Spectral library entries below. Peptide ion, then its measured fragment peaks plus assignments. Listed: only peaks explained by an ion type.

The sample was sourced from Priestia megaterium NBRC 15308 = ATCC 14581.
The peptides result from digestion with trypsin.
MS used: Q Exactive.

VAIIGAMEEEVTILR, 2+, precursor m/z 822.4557
• 171.113/534 [b2]
• 175.118/201 [y1]
• 242.150/107 [int(IGA)]
• 284.197/386 [b3]
• 502.336/152 [y4]
• 601.405/150 [y5]
• 730.439/147 [y6]
• 859.487/222 [y7]
• 988.528/269 [y8]
• 1119.563/355 [y9]
• 1190.612/178 [y10]
• 1247.631/999 [y11]
• 1360.709/318 [y12]
Estimated confidence: secure

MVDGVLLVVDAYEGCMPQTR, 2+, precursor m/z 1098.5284
• 175.119/128 [y1]
• 203.121/120 [a2]
• 226.119/202 [int(PQ)]
• 227.174/111 [int(LL)]
• 270.181/285 [int(GVL)]
• 272.123/411 [int(VDG)]
• 326.242/77 [int(VLL)]
• 346.143/79 [b3]
• 385.206/150 [int(DGVL)]
• 403.165/150 [b4]
• 484.252/315 [y4-NH3]
• 501.279/740 [y4]
• 615.310/143 [b6]
• 632.314/165 [y5]
• 735.326/84 [y6]
• 792.347/830 [y7]
• 921.383/174 [y8]
• 1084.454/400 [y9]
• 1155.492/999 [y10]
• 1270.519/421 [y11]
• 1369.581/758 [y12]
• 1468.653/506 [y13]
• 1581.744/255 [y14]
• 1694.799/78 [y15]
Estimated confidence: secure